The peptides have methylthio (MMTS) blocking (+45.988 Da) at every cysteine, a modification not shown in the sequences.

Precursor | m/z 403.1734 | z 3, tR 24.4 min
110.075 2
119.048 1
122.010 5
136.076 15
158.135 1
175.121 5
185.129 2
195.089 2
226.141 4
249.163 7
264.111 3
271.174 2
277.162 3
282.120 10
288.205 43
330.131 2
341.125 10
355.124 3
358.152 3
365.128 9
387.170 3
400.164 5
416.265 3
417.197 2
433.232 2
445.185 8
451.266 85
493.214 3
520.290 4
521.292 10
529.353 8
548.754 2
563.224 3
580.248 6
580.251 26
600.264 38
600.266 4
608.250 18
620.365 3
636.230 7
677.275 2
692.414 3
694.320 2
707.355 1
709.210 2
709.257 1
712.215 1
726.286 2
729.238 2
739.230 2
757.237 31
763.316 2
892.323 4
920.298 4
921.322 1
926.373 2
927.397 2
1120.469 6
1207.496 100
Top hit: SGHYYCYIR - 99%
Modified residues: only the fixed ones | Monoisotopic mass: 1206.4950 Da | Bond coverage: 7 of 8 | Protein match: Ubiquitin carboxyl-terminal hydrolase, putative (Tb09.160.4020, Q38F03) | Location: 413-421 | Species: Trypanosoma brucei | Stretches of unproven order: G2-H3
Peak annotations:
175.121 y(1)
288.205 y(2)
451.266 y(3)
226.141 y(3)^2
600.264 y(4)
763.316 y(5)
926.373 y(6)
1120.469 y(8)
282.120 b(3)
445.185 b(4)
608.250 b(5)
757.237 b(6)
920.298 b(7)
271.174 y(2)-17
264.111 b(3)-18
739.230 b(6)-18
580.251 a(5)
892.323 a(7)
1207.496 precursor
195.089 internal GH
358.152 internal GHY
136.076 Y immonium

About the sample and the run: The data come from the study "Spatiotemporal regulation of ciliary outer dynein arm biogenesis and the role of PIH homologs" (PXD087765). The analysed material came from Trypanosoma brucei. The study examines how PIH proteins, acting as cytoplasmic assembly factors, contribute to outer dynein arm assembly in Trypanosoma brucei. Proximity labelling (BioID) of four PIH proteins was performed, and cytosolic outer dynein arm complexes were pulled down via YFP-tagged intermediate chain IC1 from wild-type and PIH1D1 RNAi-depleted cells (72 h induction) to identify interactors. The sample: genotype: PIH1D1 RNAi knockdown. Peptides were generated by digestion with trypsin. Tandem mass spectra were obtained on TripleTOF 5600.